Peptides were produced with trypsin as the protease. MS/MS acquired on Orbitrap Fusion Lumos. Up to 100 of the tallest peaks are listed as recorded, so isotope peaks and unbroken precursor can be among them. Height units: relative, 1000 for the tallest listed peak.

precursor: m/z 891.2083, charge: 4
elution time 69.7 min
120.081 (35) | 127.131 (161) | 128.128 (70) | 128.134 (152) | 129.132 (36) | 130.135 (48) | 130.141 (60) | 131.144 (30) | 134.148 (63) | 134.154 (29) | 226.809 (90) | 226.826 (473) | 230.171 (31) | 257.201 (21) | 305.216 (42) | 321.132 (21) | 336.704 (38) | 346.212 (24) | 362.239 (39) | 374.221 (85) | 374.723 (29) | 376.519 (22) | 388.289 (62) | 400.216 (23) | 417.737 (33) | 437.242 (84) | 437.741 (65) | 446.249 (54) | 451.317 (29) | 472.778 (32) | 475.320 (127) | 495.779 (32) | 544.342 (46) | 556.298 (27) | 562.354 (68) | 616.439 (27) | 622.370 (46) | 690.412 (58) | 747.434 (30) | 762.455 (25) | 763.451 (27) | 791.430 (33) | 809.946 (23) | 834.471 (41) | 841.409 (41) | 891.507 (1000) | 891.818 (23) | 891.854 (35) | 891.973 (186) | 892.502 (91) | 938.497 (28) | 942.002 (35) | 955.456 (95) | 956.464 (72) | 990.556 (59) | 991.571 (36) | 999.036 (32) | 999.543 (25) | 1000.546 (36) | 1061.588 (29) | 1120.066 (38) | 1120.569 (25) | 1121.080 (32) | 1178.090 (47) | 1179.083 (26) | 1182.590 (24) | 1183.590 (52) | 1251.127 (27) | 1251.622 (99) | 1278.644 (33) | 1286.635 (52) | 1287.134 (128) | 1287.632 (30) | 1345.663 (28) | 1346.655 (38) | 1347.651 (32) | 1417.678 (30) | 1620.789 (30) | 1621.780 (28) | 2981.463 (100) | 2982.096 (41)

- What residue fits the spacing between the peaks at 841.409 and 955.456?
  Gap 114.047: asparagine (N), residue mass 114.043.

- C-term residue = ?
  Arginine (R).

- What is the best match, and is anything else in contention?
  [TMTpro]-GLSQGSGVAFDNEK[TMTpro]FAYNINNNGHMLR
Probability correct: 99%

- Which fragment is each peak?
  127.131 = reporter ion, 128.134 = reporter ion, 1287.134 = y19++ 13C, 475.320 = b2, 955.456 = y8, 956.464 = y8 13C, 128.128 = reporter ion, 562.354 = b3, 134.148 = reporter ion, 130.141 = reporter ion, 990.556 = b8, 690.412 = b4, 1286.635 = y19++, 130.135 = reporter ion, 544.342 = b3-H2O, 305.216 = intact tag, 841.409 = y7, 834.471 = b6, 362.239 = b1, 1120.066 = y16++, 1346.655 = y11 13C, 129.132 = reporter ion, 120.081 = imm F, 1121.080 = y16++ 13C2, 1347.651 = y11 13C2, 747.434 = b5, 1287.632 = y19++ 13C2, 131.144 = reporter ion, 134.154 = reporter ion, 1061.588 = b9, 1345.663 = y11, 1251.127 = y18++, 556.298 = y4, 1120.569 = y16++ 13C, 1182.590 = y10